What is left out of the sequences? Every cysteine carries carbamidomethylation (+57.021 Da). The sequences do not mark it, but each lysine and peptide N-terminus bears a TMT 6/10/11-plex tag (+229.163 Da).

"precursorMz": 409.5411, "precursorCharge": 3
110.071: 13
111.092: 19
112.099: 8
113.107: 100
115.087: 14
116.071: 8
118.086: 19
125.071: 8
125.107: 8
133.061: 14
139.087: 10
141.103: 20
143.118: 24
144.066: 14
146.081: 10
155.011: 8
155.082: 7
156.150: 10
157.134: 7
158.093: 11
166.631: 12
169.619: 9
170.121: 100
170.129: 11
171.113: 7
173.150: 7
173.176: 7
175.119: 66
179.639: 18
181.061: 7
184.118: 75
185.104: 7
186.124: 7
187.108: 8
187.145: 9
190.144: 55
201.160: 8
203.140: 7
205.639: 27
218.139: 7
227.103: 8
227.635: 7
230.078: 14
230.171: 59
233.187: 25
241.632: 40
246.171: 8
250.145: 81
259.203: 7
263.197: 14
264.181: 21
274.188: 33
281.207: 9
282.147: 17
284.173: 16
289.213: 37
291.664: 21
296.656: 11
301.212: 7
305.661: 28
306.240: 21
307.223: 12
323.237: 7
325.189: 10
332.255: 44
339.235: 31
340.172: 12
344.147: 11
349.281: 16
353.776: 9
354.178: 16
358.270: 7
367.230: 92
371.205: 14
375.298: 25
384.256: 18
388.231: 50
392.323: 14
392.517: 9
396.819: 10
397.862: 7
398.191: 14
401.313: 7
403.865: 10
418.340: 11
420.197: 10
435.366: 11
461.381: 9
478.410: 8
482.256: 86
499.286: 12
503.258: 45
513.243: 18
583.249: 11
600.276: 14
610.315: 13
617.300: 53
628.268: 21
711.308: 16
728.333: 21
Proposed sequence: HDQNDNVR
Confidence in the match: 0.99
PTMs: only the fixed ones
Calculated mass: 1225.6003 Da
Source protein: Armadillo:PBS lyase HEAT-like repeat (Synpcc7942_1752, Q31MD7)
Precursor neutral mass: 1225.601 Da
Residues the ladder does not order: none
Interpreted peaks: y1 = 175.119, y2 = 274.188, y3 = 388.231, y4 = 503.258, y5 = 617.300, b1 = 367.230, b1(2+) = 184.118, b2 = 482.256, b2(2+) = 241.632, b3 = 610.315, b3(2+) = 305.661, b5(2+) = 420.197, y1-NH3 = 158.093, y3-NH3 = 371.205, y5-NH3 = 600.276, y6-NH3 = 728.333, b3-H2O(2+) = 296.656, a1 = 339.235, precursor-NH3(3+) = 403.865, imm(H) = 110.071, tag ion = 230.171

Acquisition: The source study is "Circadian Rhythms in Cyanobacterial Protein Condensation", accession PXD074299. Organism of origin: Synechococcus elongatus PCC 7942 = FACHB-805. Digestion enzyme: trypsin. Mass spectrometer: Orbitrap Fusion Lumos. Fragmentation method: HCD.